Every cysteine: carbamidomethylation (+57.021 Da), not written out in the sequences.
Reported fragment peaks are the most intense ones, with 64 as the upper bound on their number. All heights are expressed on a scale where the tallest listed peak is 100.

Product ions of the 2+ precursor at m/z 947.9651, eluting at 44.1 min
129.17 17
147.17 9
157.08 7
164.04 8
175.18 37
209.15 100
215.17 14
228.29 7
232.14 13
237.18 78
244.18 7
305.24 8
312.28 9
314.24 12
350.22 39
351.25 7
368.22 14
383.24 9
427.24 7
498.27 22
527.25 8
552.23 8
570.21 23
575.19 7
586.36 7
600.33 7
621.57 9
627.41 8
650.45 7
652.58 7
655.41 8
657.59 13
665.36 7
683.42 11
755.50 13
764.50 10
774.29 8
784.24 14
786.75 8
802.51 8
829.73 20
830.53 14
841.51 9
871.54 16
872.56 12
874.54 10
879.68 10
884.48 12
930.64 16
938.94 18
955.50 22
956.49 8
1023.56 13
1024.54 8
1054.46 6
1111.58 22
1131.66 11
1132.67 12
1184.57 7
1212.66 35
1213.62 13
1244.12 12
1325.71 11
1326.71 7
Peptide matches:
* HVMSDITGVAEKEWHR (99%)
PTMs: none | Matched intensity: 62% | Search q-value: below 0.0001 | Measured neutral mass: 1893.916 Da
Explained peaks:
175.18 → y1+
312.28 → y2+
498.27 → y3+
627.41 → y4+
755.50 → y5+
884.48 → y6+
955.50 → y7+
1054.46 → y8+
1111.58 → y9+
1212.66 → y10+
1325.71 → y11+
764.50 → y13++
879.68 → y15++
237.18 → b2+
368.22 → b3+
570.21 → b5+
683.42 → b6+
841.51 → b8+
157.08 → y1-H2O+
350.22 → b3-H2O+
552.23 → b5-H2O+
665.36 → b6-H2O+
209.15 → a2+
427.24 → a4+
655.41 → a6+
938.94 → p-H2O++
351.25 → b3-H2O+ 13C
956.49 → y7+ 13C
1213.62 → y10+ 13C
1326.71 → y11+ 13C

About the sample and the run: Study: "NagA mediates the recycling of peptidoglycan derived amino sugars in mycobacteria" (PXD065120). Organism: Mycolicibacterium smegmatis. Recorded for this sample: material: whole cells; medium: Middlebrook 7H9; time: mid-exponential phase (OD600 0.8); genotype: wild type. The protease here was trypsin. Instrument = Orbitrap Fusion. Expect fragment mass errors of up to 0.5 m/z.